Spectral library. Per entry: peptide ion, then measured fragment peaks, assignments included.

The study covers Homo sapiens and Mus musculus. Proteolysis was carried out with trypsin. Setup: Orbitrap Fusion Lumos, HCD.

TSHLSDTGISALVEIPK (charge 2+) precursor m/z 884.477
147.11 [8] = y1
178.28 [17]
223.16 [6] = internal HL-CO
226.16 [14] = y2-H2O
244.17 [100] = y2
251.15 [14] = internal HL
290.12 [5]
308.14 [21] = b3-H2O
326.15 [63] = b3
357.25 [12] = y3
366.18 [5]
411.24 [9] = a4
439.23 [29] = b4
486.29 [11] = y4
526.26 [10] = b5
526.75 [8] = b11-H2O++
527.26 [8] = b11-H2O++ isotope
535.76 [5] = b11++
576.99 [9]
585.36 [6] = y5
592.30 [9] = b12++
592.80 [9] = b12++ isotope
641.29 [12] = b6
698.45 [4] = y6
740.48 [9]
742.34 [8] = b7
745.37 [5]
781.93 [5]
790.44 [10] = y15++
790.94 [24]
799.36 [9] = b8
844.44 [4]
856.51 [10] = y8
875.97 [19] = precursor-NH3++
912.44 [14] = b9
925.51 [13]
973.48 [7]
1026.62 [8] = y10
1052.50 [9] = b11-H2O
1053.50 [10] = b11-H2O isotope
1070.51 [13] = b11
1071.51 [13] = b11 isotope
1086.57 [5]
1087.57 [5]
1127.67 [9] = y11
1128.67 [9] = y11 isotope
1183.59 [16] = b12
1184.60 [16] = b12 isotope
1224.63 [6]
1242.69 [7] = y12
1243.70 [12]
1282.66 [10] = b13
1283.66 [15] = b13 isotope
1329.72 [29] = y13
1330.73 [51]
1336.71 [4]
1337.71 [6]
1411.70 [20] = b14
1412.71 [33] = b14 isotope
1442.81 [11] = y14
1443.81 [23]
1507.78 [4]
1524.79 [11] = b15
1525.79 [29]
Confidence in the match: firm

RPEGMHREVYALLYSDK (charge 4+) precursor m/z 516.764
143.12 [3]
147.11 [13] = y1
157.10 [5]
177.10 [25]
178.27 [4]
178.28 [6]
199.18 [2]
205.10 [8]
227.18 [3]
242.19 [3]
246.18 [14]
256.17 [6]
260.20 [4]
261.20 [4]
262.12 [15]
262.14 [6] = y2
270.18 [24]
271.18 [26]
331.83 [3] = b8+++
342.26 [2]
347.21 [6]
349.17 [15] = y3
355.52 [5]
359.27 [3]
360.27 [8]
364.85 [7] = b9+++
369.25 [6]
370.25 [18]
373.21 [32]
374.29 [4]
409.87 [9]
419.21 [5] = b10+++
442.88 [9] = b11+++
472.35 [5]
473.35 [100]
488.26 [3]
494.22 [3] = y4-H2O
497.24 [4] = b8++
498.09 [2]
499.33 [18]
507.77 [12]
512.24 [38] = y4
529.30 [16]
532.78 [3]
546.77 [11] = b9++
602.83 [2]
614.31 [4]
625.32 [30] = y5
628.30 [25] = b10++
632.34 [2]
640.33 [3]
642.32 [5]
649.82 [23]
655.31 [3] = b11-NH3++
658.34 [30]
663.82 [80] = b11++
706.37 [16]
720.36 [50] = b12++
738.40 [7] = y6
762.85 [4]
771.42 [7]
776.90 [8] = b13++
809.44 [3] = y7
828.45 [43]
Confidence in the match: firm

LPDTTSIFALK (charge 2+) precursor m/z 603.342
147.11 [11] = y1
178.28 [2]
183.15 [13] = a2
185.09 [8] = internal PD-CO
189.09 [1] = internal TS
211.14 [8] = b2
213.09 [23] = internal PD
242.19 [1] = y2-H2O
260.20 [7] = y2
296.12 [2] = internal PDT-H2O
314.14 [9] = internal PDT
326.17 [5] = b3
331.23 [7] = y3
379.16 [1]
387.15 [1]
397.17 [3]
409.21 [1] = b4-H2O
415.18 [3] = internal PDTT
419.23 [2] = internal SIFA
427.22 [2] = b4
478.30 [11] = y4
484.20 [2]
500.24 [2]
502.22 [2] = internal PDTTS
515.78 [1]
516.28 [1]
520.28 [1]
528.79 [3]
529.29 [3]
537.80 [23] = y10-H2O++
546.80 [92] = y10++
547.30 [100] = y10++ isotope
579.28 [1]
585.31 [1]
591.39 [5] = y5
594.34 [3] = precursor-H2O++
594.84 [4]
597.29 [4] = b6-H2O
615.30 [2] = b6
678.42 [14] = y6
710.37 [1] = b7-H2O
718.34 [2]
728.38 [2] = b7
736.35 [2]
744.36 [1]
762.37 [2]
779.47 [18] = y7
797.38 [1]
815.39 [3]
833.40 [3]
862.50 [1] = y8-H2O
875.45 [2] = b8
880.51 [32] = y8
911.49 [1]
924.49 [2]
928.48 [2] = b9-H2O
929.48 [2] = b9-H2O isotope
933.00 [2]
946.49 [4] = b9
977.53 [4] = y9-H2O
995.54 [53] = y9
1075.59 [1]
1092.59 [21] = y10
1093.60 [22] = y10 isotope
Confidence in the match: firm